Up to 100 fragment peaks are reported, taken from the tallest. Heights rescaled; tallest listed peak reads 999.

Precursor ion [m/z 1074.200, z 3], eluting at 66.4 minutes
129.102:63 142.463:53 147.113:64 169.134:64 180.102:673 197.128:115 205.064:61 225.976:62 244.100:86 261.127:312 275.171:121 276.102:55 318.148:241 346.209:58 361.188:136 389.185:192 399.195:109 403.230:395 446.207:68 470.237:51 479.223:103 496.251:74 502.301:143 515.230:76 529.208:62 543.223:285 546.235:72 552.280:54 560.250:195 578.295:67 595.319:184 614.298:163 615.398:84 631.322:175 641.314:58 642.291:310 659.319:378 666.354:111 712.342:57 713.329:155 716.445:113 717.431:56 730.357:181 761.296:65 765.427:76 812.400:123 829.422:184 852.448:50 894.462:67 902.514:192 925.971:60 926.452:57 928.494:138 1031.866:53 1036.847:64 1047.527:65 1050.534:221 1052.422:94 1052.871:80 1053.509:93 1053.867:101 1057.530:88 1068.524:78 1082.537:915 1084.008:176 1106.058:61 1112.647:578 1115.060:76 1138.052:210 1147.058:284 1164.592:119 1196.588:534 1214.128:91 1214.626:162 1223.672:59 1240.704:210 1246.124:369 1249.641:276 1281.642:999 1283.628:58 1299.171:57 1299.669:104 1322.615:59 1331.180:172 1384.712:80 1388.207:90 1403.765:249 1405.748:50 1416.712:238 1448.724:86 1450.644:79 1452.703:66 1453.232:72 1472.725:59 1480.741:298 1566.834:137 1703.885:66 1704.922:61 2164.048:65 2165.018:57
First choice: LM[Oxidation]GAGNVAVVEPSEM[Oxidation]HYYQPIWTLVGAGAK [near certain]
PTMs: oxidation on M2 and oxidation on M15
Formula: C145H222N36O43S2
Monoisotopic mass: 3219.5733 Da
Matched intensity: 78%
Bonds covered: 22 of 29
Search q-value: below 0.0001
Precursor neutral mass: 3219.578 Da
Order taken from the database: L1-M2, P12-E14, P20-I21, W22-L24, G28-A29
Assignments: 147.113 is y1, 275.171 is y3, 346.209 is y4, 403.230 is y5, 502.301 is y6, 902.514 is y9, 1112.647 is y11, 1240.704 is y12, 1403.765 is y13, 1566.834 is y14, 1703.885 is y15, 852.448 is y15++, 925.971 is y16++, 2164.048 is y19, 1082.537 is y19++, 1147.058 is y20++, 1196.588 is y21++, 1246.124 is y22++, 1281.642 is y23++, 1331.180 is y24++, 1388.207 is y25++, 1416.712 is y26++, 1480.741 is y28++, 261.127 is b2, 318.148 is b3, 389.185 is b4, 446.207 is b5, 560.250 is b6, 659.319 is b7, 730.357 is b8, 829.422 is b9, 928.494 is b10, 1057.530 is b11, 129.102 is y1-H2O, 1223.672 is y12-NH3, 1050.534 is y19-CH4SO++, 1115.060 is y20-CH4SO++, 1138.052 is y20-H2O++, 1164.592 is y21-CH4SO++, 1214.128 is y22-CH4SO++, 1249.641 is y23-CH4SO++, 1299.171 is y24-CH4SO++, 1384.712 is y26-CH4SO++, 197.128 is b2-CH4SO, 496.251 is b6-CH4SO, 543.223 is b6-NH3, 595.319 is b7-CH4SO, 641.314 is b7-H2O, 642.291 is b7-NH3, 666.354 is b8-CH4SO, 712.342 is b8-H2O, 713.329 is b8-NH3, 765.427 is b9-CH4SO, 812.400 is b9-NH3, 361.188 is a4, 631.322 is a7, 1052.871 is precursor-CH4SO+++, 1068.524 is precursor-NH3+++, 205.064 is internal M[Oxidation]G, 276.102 is internal M[Oxidation]GA, 761.296 is internal PSEM[Oxidation]HY, 1214.626 is y22-CH4SO++ isotope, 1299.669 is y24-CH4SO++ isotope

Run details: The specimen is from Scophthalmus maximus. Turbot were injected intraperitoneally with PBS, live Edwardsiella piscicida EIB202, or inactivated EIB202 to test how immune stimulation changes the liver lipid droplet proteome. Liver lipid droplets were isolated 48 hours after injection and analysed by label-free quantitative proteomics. The sample: material: liver lipid droplets; time: 48 hours post-injection; treatment: PBS injection (control). Digestion enzyme: trypsin. Run on Q Exactive HF, fragmented with HCD.